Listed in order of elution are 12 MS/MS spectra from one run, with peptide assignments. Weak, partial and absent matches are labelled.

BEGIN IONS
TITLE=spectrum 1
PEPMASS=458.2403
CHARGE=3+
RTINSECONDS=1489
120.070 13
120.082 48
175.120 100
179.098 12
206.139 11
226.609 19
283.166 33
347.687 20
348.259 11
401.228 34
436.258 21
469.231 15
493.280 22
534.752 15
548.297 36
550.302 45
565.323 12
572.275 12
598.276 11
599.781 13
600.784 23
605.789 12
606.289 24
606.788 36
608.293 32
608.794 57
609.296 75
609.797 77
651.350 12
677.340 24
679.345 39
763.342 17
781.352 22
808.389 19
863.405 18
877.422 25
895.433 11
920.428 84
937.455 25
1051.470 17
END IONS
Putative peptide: [TMTpro]-MGGEEFSRR
Probability correct: 0.99
Next best: -
Formula: C51[13C]7H94N16[15N]2O18S | Theoretical neutral mass: 1371.6890 Da | Precursor mass error: +7.3 ppm | Share of listed intensity explained: 53% | Bond coverage: 6 of 8 | From protein: Atlastin-1 (Atl1, Q8BH66) | Residues: 408-416 | Taxon: Mus musculus | Stretches of unproven order: F6-R8
Fragment annotation: 120.08 imm. F; 175.12 y1; 283.17 y4++; 347.69 y5++; 401.23 y3-NH3; 436.26 b1; 469.23 y8++; 493.28 b2; 548.30 y4-NH3; 550.30 b3; 565.32 y4; 651.35 a4; 677.34 y5-NH3; 679.35 b4; 808.39 b5; 863.41 y7-NH3; 920.43 y8-NH3; 937.46 y8

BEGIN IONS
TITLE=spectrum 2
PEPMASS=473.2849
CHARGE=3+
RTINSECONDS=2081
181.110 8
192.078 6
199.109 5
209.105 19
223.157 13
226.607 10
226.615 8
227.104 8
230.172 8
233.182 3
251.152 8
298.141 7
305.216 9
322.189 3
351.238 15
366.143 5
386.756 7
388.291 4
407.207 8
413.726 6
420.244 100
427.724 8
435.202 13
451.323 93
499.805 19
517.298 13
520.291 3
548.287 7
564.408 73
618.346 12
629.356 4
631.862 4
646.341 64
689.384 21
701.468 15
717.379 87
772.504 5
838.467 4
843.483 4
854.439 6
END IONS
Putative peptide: [TMTpro]-DPEAHIK[TMTpro]
Probability correct: 0.99
Next best: -
Formula: C51[13C]14H106N12[15N]4O18 | Theoretical neutral mass: 1416.8222 Da | Precursor mass error: +7.5 ppm | Share of listed intensity explained: 89% | Bond coverage: 6 of 6 | From protein: Misshapen-like kinase 1 (Mink1, Q9JM52) | Residues: 382-388 | Taxon: Mus musculus | Stretches of unproven order: none
Fragment annotation: 181.11 int(AH-CO); 199.11 int(PE-CO); 209.11 int(AH); 223.16 int(HI-CO); 227.10 int(PE); 251.15 int(HI); 298.14 int(PEA); 305.22 cleaved tag; 322.19 int(AHI); 351.24 y3++; 386.76 y4++; 420.24 b1; 427.72 b5++; 435.20 int(PEAH); 451.32 y1; 499.81 y6++; 517.30 b2; 548.29 int(PEAHI); 564.41 y2; 618.35 a3; 646.34 b3; 689.38 a4; 701.47 y3; 717.38 b4; 772.50 y4; 854.44 b5

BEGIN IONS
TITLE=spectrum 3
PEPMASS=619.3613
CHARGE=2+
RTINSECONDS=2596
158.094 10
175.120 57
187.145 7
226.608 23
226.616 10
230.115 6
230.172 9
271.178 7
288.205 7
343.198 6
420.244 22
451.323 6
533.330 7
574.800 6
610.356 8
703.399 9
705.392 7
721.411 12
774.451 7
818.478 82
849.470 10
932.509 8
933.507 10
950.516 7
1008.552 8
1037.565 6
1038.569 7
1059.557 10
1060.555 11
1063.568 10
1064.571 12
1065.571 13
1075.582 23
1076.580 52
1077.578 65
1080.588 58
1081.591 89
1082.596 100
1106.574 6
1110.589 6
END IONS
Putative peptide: [TMTpro]-DLSTQTLR
Probability correct: 0.75
Next best: [TMTpro]-DLSTQTIR, probability 0.20
Fragment annotation for the leading candidate: 158.09 y1-NH3; 175.12 y1; 271.18 y2-NH3; 288.21 y2; 343.20 int(QTL); 420.24 b1; 533.33 b2; 610.36 p-H2O++; 703.40 b4-H2O; 705.39 y6; 721.41 b4; 818.48 y7; 849.47 b5; 932.51 b6-H2O; 950.52 b6

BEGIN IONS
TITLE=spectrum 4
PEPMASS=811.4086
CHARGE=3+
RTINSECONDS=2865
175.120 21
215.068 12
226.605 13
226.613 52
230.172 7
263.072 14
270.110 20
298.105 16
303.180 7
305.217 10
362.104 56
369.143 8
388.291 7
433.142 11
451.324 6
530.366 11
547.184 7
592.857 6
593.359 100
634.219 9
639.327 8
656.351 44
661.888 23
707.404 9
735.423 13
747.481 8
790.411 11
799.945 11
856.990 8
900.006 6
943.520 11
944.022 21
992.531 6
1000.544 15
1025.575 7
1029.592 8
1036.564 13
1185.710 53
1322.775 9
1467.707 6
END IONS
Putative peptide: [Acetyl]-GDM[Oxidation]ANSSIEFHPK[TMTpro]PQQQR
Probability correct: 0.99
Next best: -
Formula: C97[13C]7H163N29[15N]2O34S | Theoretical neutral mass: 2431.1875 Da | Precursor mass error: +6.8 ppm | Share of listed intensity explained: 72% | Bond coverage: 12 of 17 | From protein: Calcium-transporting ATPase (Atp2b3, Q0VF55) | Residues: 2-19 | Taxon: Mus musculus | Stretches of unproven order: G1-D2, S7-I8, P12-K13, P14-Q16
Fragment annotation: 175.12 y1; 215.07 b2; 263.07 int(DM[Oxidation]); 298.11 b3-CH4SO; 303.18 y2; 305.22 cleaved tag; 362.10 b3; 369.14 b4-CH4SO; 433.14 b4; 530.37 int(PK[TMTpro]); 547.18 b5; 593.36 y7++; 634.22 b6; 639.33 y5-NH3; 656.35 y5; 661.89 y8++; 735.42 y9++; 799.95 y10++; 900.01 y12++; 943.52 y13++; 944.02 y13++ 13C; 1000.54 y14++; 1185.71 y7; 1322.78 y8

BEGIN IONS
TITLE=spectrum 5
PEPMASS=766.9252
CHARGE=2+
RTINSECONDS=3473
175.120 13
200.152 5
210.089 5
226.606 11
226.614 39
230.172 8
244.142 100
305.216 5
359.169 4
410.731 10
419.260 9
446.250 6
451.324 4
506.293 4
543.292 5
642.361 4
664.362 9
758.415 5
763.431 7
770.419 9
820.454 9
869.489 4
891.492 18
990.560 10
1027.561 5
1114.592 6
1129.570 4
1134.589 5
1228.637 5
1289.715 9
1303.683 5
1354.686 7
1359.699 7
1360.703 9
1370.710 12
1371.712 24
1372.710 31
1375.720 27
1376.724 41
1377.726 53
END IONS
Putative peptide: [TMTpro]-SNGSLGLQPEAR
Probability correct: 0.75
Next best: [TMTpro]-NSGSLGLQPEAR, probability 0.15
Fragment annotation for the leading candidate: 175.12 y1; 305.22 cleaved tag; 506.29 b2; 758.42 p-NH3++; 763.43 b5; 770.42 y7; 820.45 b6; 1027.56 y10

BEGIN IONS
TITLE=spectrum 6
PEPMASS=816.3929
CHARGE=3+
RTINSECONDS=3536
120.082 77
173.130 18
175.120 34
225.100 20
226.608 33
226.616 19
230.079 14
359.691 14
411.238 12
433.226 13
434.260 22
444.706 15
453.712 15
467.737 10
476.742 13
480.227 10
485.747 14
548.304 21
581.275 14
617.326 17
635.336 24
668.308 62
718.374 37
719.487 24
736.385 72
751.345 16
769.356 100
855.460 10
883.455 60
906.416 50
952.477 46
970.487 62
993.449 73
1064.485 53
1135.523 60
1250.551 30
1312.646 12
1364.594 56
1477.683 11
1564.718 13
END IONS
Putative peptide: [TMTpro]-ENSTFSINDAASHTSTMSSR
Probability correct: 0.99
Next best: -
Formula: C93[13C]7H160N28[15N]2O39S | Theoretical neutral mass: 2446.1355 Da | Precursor mass error: +8.7 ppm | Share of listed intensity explained: 87% | Bond coverage: 17 of 19 | From protein: Signal-induced proliferation-associated 1-like protein 1 (Sipa1l1, Q8C0T5) | Residues: 1389-1408 | Taxon: Mus musculus | Stretches of unproven order: M17-S19
Fragment annotation: 120.08 imm. F; 175.12 y1; 225.10 int(SH); 230.08 int(ND); 434.26 b1; 444.71 y8-H2O++; 453.71 y8++; 480.23 y4; 548.30 b2; 581.28 y5; 617.33 b3-H2O; 635.34 b3; 668.31 y6; 718.37 b4-H2O; 736.39 b4; 751.35 y7-H2O; 769.36 y7; 855.46 a5; 883.46 b5; 906.42 y8; 952.48 b6-H2O; 970.49 b6; 993.45 y9; 1064.49 y10; 1135.52 y11; 1250.55 y12; 1312.65 b9; 1364.59 y13; 1477.68 y14; 1564.72 y15

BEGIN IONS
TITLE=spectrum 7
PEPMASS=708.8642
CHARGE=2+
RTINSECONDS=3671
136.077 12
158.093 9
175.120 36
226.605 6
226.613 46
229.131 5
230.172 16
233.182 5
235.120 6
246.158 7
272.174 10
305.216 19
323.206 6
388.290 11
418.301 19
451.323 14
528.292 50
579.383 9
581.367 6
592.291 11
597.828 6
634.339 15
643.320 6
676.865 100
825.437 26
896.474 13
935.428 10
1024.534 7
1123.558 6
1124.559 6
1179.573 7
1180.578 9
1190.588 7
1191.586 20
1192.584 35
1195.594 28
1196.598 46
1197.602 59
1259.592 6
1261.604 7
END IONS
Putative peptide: [TMTpro]-LYEDAQM[Oxidation]AR
Probability correct: 0.99
Next best: -
Formula: C54[13C]7H98N14[15N]2O20S | Theoretical neutral mass: 1415.7040 Da | Precursor mass error: +7.0 ppm | Share of listed intensity explained: 47% | Bond coverage: 7 of 8 | Stretches of unproven order: E3-D4
Fragment annotation: 136.08 imm. Y; 158.09 y1-NH3; 175.12 y1; 229.13 y2-NH3; 246.16 y2; 305.22 cleaved tag; 418.30 b1; 528.29 y5-CH4SO; 581.37 b2; 592.29 y5; 643.32 y6-CH4SO; 676.87 p-CH4SO++; 825.44 b4; 896.47 b5; 935.43 y8-CH4SO; 1024.53 b6

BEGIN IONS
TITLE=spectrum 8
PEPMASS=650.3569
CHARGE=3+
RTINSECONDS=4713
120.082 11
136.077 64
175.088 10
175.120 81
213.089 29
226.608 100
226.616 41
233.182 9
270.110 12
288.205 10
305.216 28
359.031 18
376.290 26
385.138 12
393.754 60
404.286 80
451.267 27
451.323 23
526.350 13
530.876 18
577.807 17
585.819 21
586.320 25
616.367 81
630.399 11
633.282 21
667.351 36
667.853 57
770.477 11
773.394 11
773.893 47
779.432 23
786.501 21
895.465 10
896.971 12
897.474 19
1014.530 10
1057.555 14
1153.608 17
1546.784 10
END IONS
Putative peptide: [TMTpro]-VPDYPGDDGSVLVRR
Probability correct: 0.90
Next best: -
Formula: C79[13C]7H138N22[15N]2O27 | Theoretical neutral mass: 1948.0339 Da | Precursor mass error: +7.7 ppm | Share of listed intensity explained: 63% | Bond coverage: 6 of 14 | From protein: Prostaglandin G/H synthase 1 (Ptgs1, P22437) | Residues: 584-598 | Taxon: Mus musculus | Stretches of unproven order: P2-D3, P5-D7, G9-R14
Fragment annotation: 136.08 imm. Y; 175.12 y1; 213.09 int(PD); 270.11 int(PGD); 305.22 cleaved tag; 376.29 a1; 385.14 int(PGDD); 393.75 y7++; 404.29 b1; 451.27 y8++; 526.35 y4-NH3; 585.82 y11++; 586.32 y11++ 13C; 616.37 b3; 667.35 y12++; 667.85 y12++ 13C; 773.39 y14++; 779.43 b4; 786.50 y7; 1153.61 y11-NH3

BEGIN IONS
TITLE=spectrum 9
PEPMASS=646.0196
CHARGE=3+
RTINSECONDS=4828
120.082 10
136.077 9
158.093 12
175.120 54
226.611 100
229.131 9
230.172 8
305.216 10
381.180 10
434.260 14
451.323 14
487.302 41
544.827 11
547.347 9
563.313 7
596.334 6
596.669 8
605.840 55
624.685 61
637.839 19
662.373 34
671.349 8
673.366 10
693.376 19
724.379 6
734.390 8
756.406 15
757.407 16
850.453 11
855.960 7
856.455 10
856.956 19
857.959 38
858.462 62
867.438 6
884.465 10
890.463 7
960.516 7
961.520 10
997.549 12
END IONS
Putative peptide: [TMTpro]-ELDGRLQM[Oxidation]ADQIAR
Probability correct: 0.90
Next best: -
Formula: C74[13C]7H139N23[15N]2O27S | Theoretical neutral mass: 1935.0169 Da | Precursor mass error: +10.4 ppm | Share of listed intensity explained: 54% | Bond coverage: 6 of 13 | From protein: Calcium-dependent secretion activator 1 (Cadps, Q80TJ1) | Residues: 308-321 | Taxon: Mus musculus | Stretches of unproven order: G4-M8, A9-D10, Q11-A13
Fragment annotation: 158.09 y1-NH3; 175.12 y1; 229.13 y2-NH3; 305.22 cleaved tag; 434.26 b1; 487.30 y4; 547.35 b2; 605.84 y11-CH4SO++; 624.69 p-CH4SO+++; 637.84 y11++; 662.37 b3; 673.37 y6; 756.41 y7-CH4SO; 858.46 b5-NH3; 884.47 y8-CH4SO; 997.55 y9-CH4SO

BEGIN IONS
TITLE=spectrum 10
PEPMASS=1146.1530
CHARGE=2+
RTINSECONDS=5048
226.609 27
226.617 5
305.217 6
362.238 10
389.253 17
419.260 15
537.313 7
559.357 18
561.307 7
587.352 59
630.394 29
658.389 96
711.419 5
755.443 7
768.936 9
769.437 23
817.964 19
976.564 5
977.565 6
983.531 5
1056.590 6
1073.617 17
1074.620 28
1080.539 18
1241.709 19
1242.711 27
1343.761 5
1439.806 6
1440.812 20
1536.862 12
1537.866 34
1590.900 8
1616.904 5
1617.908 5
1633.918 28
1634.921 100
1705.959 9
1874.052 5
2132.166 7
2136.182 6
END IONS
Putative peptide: [TMTpro]-GGPAAPPPTPAPPPAPVAAPTR
Probability correct: 0.90
Next best: -
Formula: C99[13C]7H168N26[15N]2O28 | Theoretical neutral mass: 2290.2758 Da | Precursor mass error: +6.8 ppm | Share of listed intensity explained: 55% | Bond coverage: 10 of 21 | From protein: Sterile alpha motif domain-containing protein 1 (Samd1, D3YXK1) | Residues: 117-138 | Taxon: Mus musculus | Stretches of unproven order: P3-A4, P8-T9, P10-A11, P13-A15, P16-R22
Fragment annotation: 305.22 cleaved tag; 362.24 b1; 419.26 b2; 537.31 y11++; 559.36 a4; 561.31 int(PPPTPA); 587.35 b4; 630.39 a5; 658.39 b5; 711.42 y7; 755.44 b6; 768.94 y16++; 976.56 y10; 977.57 y10 13C; 1056.59 y11-NH3; 1073.62 y11; 1241.71 y13; 1242.71 y13 13C; 1439.81 y15; 1536.86 y16; 1616.90 y17-NH3; 1617.91 y17-NH3 13C; 1633.92 y17

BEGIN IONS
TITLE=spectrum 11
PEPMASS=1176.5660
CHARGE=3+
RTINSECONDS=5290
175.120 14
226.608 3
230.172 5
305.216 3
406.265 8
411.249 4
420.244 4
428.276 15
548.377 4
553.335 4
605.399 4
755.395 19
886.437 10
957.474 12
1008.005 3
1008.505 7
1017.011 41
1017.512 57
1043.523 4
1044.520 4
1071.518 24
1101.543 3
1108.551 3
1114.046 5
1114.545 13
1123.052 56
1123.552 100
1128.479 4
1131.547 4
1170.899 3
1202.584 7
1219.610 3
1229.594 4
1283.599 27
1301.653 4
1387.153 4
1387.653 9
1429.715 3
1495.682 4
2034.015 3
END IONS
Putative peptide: [TMTpro]-TFSDMANPDPDGSQNSLQVASTATSSGEPRR
Probability correct: 0.90
Next best: -
Formula: C138[13C]7H232N42[15N]2O56S | Theoretical neutral mass: 3526.6555 Da | Precursor mass error: +5.9 ppm | Share of listed intensity explained: 93% | Bond coverage: 11 of 30 | From protein: Membrane-associated phosphatidylinositol transfer protein 1 (Pitpnm1, O35954) | Residues: 632-662 | Taxon: Mus musculus | Stretches of unproven order: S3-D4, P8-D9, P10-D11, G12-V19, A20-E28, P29-R30
Fragment annotation: 175.12 y1; 305.22 cleaved tag; 406.27 b1; 411.25 y3-NH3; 428.28 y3; 553.34 b2; 755.40 b4; 886.44 b5; 957.47 b6; 1008.01 y20-H2O++; 1008.51 y20-NH3++; 1017.01 y20++; 1017.51 y20++ 13C; 1043.52 y10-H2O; 1044.52 y10-NH3; 1071.52 b7; 1114.05 y22-H2O++; 1114.55 y22-NH3++; 1123.05 y22++; 1123.55 y22++ 13C; 1131.55 y11-NH3; 1170.90 p-NH3+++; 1202.58 y12-NH3; 1219.61 y12; 1283.60 b9; 1301.65 y13-NH3; 1387.15 y27++; 1387.65 y27++ 13C; 1429.72 y14-NH3; 1495.68 b11

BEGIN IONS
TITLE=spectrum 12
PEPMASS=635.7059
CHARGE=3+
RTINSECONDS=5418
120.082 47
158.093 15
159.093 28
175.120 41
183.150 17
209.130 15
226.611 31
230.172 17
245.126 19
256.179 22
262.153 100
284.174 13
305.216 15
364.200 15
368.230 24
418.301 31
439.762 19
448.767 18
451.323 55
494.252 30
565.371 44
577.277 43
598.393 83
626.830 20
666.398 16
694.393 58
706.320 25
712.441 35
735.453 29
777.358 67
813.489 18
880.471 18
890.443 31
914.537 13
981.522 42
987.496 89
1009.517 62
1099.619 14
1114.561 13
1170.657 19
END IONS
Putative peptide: [TMTpro]-LFFTTANAHFK[TMTpro]
Probability correct: 0.99
Next best: -
Formula: C79[13C]14H139N17[15N]4O21 | Theoretical neutral mass: 1904.0805 Da | Precursor mass error: +8.0 ppm | Share of listed intensity explained: 33% | Bond coverage: 9 of 10 | From protein: DmX-like protein 2 (Dmxl2, Q8BPN8) | Residues: 1883-1893 | Taxon: Mus musculus | Stretches of unproven order: A6-N7
Fragment annotation: 120.08 imm. F; 305.22 cleaved tag; 368.23 y3++; 418.30 b1; 451.32 y1; 565.37 b2; 598.39 y2; 712.44 b3; 735.45 y3; 813.49 b4; 914.54 b5; 1099.62 b7; 1170.66 b8

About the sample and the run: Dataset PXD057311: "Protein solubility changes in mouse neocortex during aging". Biological source: Mus musculus. Sample conditions: run type: fraction series; material: neocortex; fraction: basic pH fraction 54. Proteins were digested with trypsin. The instrument in this experiment was Orbitrap Exploris 480; ions were fragmented by HCD.